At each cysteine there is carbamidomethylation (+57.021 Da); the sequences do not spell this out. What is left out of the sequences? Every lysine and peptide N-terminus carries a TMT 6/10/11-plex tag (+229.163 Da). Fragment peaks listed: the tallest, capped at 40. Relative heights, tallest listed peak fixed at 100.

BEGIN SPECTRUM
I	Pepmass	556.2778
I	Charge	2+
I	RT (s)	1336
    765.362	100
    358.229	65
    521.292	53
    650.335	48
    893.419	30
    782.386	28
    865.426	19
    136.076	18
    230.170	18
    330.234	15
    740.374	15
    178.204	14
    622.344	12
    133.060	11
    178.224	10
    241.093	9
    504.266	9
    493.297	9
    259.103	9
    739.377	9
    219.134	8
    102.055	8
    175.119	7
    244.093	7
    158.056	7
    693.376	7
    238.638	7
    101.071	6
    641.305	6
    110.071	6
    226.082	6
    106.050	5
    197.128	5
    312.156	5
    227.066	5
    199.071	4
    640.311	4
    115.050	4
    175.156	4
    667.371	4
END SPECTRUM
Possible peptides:
1. QYEDQLS (confidence 99%)
Modified residues: only the fixed ones; Precursor mass error: +1.3 ppm; Explained intensity: 70%; Backbone bonds with an ion: 6 of 6; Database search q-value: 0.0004; Source protein: Ryanodine receptor 1 (Ryr1, E9PZQ0); Location: 5029-5035; Protein's organism: Mus musculus; Neutral mass: 1110.541 Da; Order not fixed by the main ion series: none
Peak assignments: [(765.362, "b4"), (358.229, "b1"), (521.292, "b2"), (650.335, "b3"), (893.419, "b5"), (865.426, "a5"), (136.076, "imm(Y)"), (230.170, "whole tag"), (330.234, "a1"), (622.344, "a3"), (504.266, "b2-NH3"), (493.297, "a2"), (219.134, "y2"), (102.055, "imm(E)"), (244.093, "int. DQ"), (101.071, "imm(Q)"), (106.050, "y1")]

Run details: Organism(s): Mus musculus. Recorded for this sample: run type: fraction series; material: tibialis anterior muscle. Proteins were cut into peptides with trypsin. Which instrument and fragmentation? LTQ Orbitrap Elite and HCD.